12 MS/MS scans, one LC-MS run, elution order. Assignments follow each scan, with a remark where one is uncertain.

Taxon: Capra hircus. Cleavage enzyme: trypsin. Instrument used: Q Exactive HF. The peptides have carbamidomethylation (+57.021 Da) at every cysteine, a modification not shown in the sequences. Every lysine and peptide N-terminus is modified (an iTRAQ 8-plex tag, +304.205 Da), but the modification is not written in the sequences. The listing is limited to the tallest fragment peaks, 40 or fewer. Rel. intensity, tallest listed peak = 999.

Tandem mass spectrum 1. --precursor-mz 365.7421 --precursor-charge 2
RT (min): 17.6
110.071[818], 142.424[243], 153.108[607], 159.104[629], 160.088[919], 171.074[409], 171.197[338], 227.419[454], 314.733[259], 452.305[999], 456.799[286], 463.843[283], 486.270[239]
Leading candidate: unknown

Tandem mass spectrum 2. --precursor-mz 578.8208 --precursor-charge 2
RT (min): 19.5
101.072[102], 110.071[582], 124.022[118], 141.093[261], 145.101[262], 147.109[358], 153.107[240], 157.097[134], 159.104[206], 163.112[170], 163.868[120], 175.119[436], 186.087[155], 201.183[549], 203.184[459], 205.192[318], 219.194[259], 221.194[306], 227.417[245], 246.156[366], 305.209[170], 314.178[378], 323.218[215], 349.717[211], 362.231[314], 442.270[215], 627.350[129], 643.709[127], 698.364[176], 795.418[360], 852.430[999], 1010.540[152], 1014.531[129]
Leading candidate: no confident match

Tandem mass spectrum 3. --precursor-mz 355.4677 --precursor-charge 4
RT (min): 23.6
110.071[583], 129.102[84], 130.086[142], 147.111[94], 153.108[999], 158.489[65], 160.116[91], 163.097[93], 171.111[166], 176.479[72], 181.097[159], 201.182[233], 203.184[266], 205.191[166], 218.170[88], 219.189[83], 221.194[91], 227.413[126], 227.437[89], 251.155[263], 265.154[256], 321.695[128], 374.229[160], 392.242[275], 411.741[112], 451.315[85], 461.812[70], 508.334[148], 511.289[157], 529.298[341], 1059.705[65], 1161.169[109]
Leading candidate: SHLPTAGK - 0.80; anything else - 0.20
Ions assigned: 451.315 y1+, 508.334 y2+, 392.242 b1+, 529.298 b2+, 265.154 b2++, 321.695 b3++, 511.289 b2-H2O+, 411.741 b5-H2O++, 110.071 imm H

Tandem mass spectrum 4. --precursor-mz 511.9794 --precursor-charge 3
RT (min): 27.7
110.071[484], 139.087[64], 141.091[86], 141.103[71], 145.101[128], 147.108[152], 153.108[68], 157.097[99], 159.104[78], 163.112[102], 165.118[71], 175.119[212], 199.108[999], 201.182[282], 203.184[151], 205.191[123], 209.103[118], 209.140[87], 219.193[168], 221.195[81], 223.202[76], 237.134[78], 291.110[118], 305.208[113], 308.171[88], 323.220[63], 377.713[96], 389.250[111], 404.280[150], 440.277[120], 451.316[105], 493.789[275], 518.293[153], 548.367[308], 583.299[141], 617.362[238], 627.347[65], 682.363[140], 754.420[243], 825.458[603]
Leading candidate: unknown

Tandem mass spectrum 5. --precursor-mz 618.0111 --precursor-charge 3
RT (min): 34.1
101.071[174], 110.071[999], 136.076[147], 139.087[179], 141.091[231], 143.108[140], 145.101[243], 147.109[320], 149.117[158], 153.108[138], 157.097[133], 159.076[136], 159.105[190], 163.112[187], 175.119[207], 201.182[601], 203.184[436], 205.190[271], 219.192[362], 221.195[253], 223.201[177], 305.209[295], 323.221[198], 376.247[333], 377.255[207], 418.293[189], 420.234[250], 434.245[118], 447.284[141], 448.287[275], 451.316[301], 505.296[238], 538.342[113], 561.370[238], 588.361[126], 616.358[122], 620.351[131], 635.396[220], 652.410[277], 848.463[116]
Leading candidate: DLSLDSPGQPSK - 0.85; anything else - 0.15
Calculated monoisotopic mass: 1851.0199 Da
Ions assigned: 451.316 y1+, 538.342 y2+, 635.396 y3+, 420.234 b1+, 620.351 b3+, 848.463 b5+, 101.071 imm Q, 305.209 tag ion

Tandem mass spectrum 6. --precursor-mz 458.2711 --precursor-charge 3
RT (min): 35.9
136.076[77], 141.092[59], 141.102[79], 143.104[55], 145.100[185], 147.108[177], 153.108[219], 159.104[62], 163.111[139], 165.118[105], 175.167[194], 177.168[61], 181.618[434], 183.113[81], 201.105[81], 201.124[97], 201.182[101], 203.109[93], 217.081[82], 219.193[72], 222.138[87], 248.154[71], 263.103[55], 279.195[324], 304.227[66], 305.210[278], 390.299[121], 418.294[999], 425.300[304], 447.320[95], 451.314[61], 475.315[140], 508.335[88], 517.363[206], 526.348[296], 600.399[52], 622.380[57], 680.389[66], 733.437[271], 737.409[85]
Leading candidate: IVTCSGK - 0.55; anything else - 0.45
Ions assigned: 451.314 y1+, 508.335 y2+, 418.294 b1+, 517.363 b2+, 600.399 b3-H2O+, 390.299 a1+

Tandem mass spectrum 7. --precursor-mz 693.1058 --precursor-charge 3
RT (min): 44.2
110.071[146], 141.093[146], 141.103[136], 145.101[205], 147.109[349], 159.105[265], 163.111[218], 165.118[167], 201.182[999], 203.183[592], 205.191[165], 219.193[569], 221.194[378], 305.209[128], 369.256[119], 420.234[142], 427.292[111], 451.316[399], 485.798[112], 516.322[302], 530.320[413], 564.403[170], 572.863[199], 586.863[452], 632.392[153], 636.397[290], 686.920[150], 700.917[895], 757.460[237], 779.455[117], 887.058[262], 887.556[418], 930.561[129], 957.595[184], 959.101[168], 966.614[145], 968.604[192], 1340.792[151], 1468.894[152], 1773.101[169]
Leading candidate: KTNYREILK - 0.55; anything else - 0.45
Ions assigned: 451.316 y1+, 564.403 y2+, 1340.792 y8+, 369.256 b1++, 636.397 b5++, 700.917 b6++, 757.460 b7++

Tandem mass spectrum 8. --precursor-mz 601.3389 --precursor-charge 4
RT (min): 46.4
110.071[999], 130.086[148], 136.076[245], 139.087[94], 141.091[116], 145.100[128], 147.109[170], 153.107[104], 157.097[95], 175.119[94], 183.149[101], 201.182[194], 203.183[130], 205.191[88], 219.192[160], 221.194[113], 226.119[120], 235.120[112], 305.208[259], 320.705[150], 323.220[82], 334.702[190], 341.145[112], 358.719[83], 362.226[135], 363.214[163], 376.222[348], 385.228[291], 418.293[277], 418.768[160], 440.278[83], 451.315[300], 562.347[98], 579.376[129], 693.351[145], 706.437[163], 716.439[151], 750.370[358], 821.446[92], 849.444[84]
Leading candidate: LCDGVPQDTLGLLHQK - 0.90
Calculated monoisotopic mass: 2401.3249 Da
Ions assigned: 451.315 y1+, 579.376 y2+, 716.439 y3+, 358.719 y3++, 418.293 b1+, 693.351 b3+, 750.370 b4+, 849.444 b5+, 562.347 y2-NH3+, 821.446 a5+, 341.145 int PQD, 110.071 imm H, 305.208 tag ion

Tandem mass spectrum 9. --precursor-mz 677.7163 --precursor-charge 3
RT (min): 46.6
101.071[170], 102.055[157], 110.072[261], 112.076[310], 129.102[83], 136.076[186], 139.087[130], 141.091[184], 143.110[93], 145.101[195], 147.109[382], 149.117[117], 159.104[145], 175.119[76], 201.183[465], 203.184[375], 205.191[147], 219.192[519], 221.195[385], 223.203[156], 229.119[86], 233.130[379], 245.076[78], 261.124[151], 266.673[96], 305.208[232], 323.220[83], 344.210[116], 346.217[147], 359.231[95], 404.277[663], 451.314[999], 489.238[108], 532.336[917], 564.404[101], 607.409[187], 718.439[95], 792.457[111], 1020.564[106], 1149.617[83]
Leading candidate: none found

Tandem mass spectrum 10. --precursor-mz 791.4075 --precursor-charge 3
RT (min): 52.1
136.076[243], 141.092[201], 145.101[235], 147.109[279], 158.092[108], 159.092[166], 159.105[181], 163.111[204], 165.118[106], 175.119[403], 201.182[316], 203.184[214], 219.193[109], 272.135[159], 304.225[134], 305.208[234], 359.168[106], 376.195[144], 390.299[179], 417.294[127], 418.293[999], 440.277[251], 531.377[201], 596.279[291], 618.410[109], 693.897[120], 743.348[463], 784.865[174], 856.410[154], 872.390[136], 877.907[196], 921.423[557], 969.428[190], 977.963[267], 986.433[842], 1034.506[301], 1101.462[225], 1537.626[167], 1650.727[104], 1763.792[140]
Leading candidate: unassigned

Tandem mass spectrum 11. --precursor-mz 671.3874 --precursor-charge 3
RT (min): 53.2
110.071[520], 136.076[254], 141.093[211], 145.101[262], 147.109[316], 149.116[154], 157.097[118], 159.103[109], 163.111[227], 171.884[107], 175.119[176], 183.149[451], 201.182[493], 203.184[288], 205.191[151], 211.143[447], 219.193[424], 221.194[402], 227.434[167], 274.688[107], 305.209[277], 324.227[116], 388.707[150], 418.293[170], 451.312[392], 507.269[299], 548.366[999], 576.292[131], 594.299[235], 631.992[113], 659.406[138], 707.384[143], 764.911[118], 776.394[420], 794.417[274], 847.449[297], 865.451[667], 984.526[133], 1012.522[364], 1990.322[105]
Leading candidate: SDSLSAFPLLEPK - 0.98
Calculated monoisotopic mass: 2011.1451 Da
Ions assigned: 451.312 y1+, 548.366 y2+, 274.688 y2++, 507.269 b2+, 594.299 b3+, 707.384 b4+, 794.417 b5+, 865.451 b6+, 1012.522 b7+, 659.406 y3-H2O+, 576.292 b3-H2O+, 776.394 b5-H2O+, 847.449 b6-H2O+, 984.526 a7+, 183.149 int PL-CO, 211.143 int PL, 324.227 int PLL, 305.209 tag ion

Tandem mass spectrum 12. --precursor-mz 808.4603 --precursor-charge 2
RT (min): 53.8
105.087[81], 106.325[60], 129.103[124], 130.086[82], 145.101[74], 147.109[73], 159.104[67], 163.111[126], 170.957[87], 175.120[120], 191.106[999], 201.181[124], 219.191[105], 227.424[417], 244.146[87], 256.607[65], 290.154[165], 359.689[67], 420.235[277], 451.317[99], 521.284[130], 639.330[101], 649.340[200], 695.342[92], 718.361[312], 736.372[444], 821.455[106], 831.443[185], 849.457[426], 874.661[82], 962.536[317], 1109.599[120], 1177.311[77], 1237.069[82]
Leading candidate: no peptide assigned